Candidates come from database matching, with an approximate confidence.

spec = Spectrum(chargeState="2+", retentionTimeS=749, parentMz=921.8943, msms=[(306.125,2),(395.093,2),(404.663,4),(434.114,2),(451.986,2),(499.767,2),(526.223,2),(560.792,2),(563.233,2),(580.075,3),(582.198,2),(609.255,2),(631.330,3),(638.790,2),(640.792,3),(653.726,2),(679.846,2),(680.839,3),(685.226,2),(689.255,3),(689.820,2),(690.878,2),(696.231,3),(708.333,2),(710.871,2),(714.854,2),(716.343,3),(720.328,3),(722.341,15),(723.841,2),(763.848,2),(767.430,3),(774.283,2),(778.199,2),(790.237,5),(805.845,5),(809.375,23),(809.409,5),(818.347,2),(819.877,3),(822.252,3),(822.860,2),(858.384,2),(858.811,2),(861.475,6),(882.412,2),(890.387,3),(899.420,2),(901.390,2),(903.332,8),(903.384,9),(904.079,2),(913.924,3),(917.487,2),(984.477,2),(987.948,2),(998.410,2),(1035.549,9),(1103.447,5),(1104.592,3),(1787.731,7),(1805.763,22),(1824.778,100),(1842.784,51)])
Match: no reliable match

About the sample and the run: The analysed material came from Homo sapiens. Cleavage enzyme: trypsin. Setup: timsTOF Pro, CID.